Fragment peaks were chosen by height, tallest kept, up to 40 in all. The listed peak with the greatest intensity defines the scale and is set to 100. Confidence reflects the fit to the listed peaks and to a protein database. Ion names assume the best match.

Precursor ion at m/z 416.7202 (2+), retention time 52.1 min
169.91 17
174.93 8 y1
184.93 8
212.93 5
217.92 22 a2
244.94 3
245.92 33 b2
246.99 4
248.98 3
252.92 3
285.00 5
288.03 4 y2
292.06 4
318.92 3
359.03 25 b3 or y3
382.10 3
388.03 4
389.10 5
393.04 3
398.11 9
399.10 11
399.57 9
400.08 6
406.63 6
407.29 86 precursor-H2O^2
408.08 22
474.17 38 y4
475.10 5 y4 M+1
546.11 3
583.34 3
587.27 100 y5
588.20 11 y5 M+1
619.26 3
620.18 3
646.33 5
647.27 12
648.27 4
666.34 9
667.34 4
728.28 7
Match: NMLDALR (98%)
Modifications: none
Molecular formula: C34H61N11O11S
Theoretical neutral mass: 831.4273 Da
Mass error: -1.7 ppm
Intensity explained: 64%
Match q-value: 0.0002
Residues whose order the peaks leave open: N1-M2, D4-A5

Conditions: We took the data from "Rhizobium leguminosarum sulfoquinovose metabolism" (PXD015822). Sample origin: Rhizobium cf. leguminosarum. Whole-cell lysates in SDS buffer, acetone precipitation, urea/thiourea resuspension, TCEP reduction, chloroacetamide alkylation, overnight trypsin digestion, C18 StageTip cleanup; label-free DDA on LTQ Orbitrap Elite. Proteolytic enzyme: trypsin. Tandem mass spectra were obtained on LTQ Orbitrap Elite by means of CID fragmentation. Fragments were measured at unit resolution, so match them within 0.5 m/z.